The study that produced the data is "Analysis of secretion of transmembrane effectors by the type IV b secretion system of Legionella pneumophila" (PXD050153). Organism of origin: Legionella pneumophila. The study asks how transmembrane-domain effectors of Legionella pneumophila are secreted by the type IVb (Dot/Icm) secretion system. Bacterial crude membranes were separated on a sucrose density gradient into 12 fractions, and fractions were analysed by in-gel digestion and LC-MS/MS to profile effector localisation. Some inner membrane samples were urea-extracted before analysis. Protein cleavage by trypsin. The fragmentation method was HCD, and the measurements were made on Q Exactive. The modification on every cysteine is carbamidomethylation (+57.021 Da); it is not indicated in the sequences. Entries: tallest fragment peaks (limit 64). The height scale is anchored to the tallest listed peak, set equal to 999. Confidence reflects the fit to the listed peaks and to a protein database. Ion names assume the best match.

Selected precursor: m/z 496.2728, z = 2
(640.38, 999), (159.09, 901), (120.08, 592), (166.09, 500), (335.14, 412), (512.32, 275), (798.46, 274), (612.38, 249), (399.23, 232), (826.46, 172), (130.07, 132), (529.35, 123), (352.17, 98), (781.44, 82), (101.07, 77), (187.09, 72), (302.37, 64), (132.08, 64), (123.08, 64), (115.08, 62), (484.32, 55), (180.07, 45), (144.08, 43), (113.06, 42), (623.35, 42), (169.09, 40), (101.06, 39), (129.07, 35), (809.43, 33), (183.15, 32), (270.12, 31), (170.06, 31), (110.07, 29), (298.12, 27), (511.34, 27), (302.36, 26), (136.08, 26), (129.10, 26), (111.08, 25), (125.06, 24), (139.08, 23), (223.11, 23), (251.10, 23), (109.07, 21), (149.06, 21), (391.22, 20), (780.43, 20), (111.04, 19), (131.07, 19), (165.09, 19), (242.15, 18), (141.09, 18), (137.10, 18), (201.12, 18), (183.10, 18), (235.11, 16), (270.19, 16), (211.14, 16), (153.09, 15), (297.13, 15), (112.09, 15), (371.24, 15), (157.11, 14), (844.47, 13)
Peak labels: immonium Q = 101.07; immonium R-NH3 = 112.09; immonium F = 120.08; immonium W = 159.09; y1 = 166.09; int(IQ) = 242.15; b2 = 270.19; y2 = 352.17; a3 = 371.24; b3 = 399.23; a4 = 484.32; b4 = 512.32; a5 = 612.38; b5-NH3 = 623.35; b5 = 640.38; a6 = 798.46; b6-NH3 = 809.43; b6 = 826.46
Best hit: RIEIQWF 0.95
Modified residues: none | Theoretical neutral mass: 990.5287 Da | Precursor error: +2.4 ppm | Intensity explained: 70% | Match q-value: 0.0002 | Observed mass: 990.531 Da | Residues the ladder does not order: R1-I2